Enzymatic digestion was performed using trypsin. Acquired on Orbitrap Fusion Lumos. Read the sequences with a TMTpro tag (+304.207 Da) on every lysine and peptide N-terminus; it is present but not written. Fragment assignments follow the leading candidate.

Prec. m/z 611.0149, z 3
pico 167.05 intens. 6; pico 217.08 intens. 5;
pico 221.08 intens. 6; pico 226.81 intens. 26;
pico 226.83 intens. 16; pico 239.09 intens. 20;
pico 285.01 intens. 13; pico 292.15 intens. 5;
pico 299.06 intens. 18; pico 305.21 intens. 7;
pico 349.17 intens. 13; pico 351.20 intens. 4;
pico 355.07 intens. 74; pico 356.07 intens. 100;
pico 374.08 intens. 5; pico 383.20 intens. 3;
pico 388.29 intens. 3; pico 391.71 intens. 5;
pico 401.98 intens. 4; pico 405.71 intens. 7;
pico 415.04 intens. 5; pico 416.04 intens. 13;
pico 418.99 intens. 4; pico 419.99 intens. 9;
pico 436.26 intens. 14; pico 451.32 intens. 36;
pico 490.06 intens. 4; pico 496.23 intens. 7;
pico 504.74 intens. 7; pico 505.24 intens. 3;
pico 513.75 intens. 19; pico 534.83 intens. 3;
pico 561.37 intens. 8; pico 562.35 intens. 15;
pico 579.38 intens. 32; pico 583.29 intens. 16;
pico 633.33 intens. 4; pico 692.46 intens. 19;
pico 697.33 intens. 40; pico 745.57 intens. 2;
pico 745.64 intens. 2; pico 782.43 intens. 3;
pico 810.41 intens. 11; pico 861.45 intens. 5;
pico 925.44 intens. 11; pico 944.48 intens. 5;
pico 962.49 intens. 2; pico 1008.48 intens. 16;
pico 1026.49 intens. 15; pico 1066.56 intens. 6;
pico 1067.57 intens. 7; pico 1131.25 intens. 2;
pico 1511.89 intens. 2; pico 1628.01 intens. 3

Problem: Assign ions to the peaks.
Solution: tag ion = 305.21, b1 = 436.26, y1 = 451.32, y2-H2O = 561.37, y2-NH3 = 562.35, y2 = 579.38, b2 = 583.29, b3-CH4SO = 633.33, y3 = 692.46, b3 = 697.33, b4 = 810.41, b5 = 925.44, b6-CH4SO = 962.49, b6-H2O = 1008.48, b6 = 1026.49

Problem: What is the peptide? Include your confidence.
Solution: MM(ox)NLDTLLQK
Reliability: 95%

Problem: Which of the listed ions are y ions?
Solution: y1, y2 and y3.

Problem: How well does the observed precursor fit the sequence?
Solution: By calculation the m/z is 611.0153, which means an error of -0.6 ppm.

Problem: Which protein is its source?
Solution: 2-oxoadipate dioxygenase/decarboxylase (Bd2420, Q6MKH3), residues 1 to 10.

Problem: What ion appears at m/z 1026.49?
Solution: m/z 1026.49 is labelled b6, which refers to the first 6 residues (MMNLDT), charge 1+.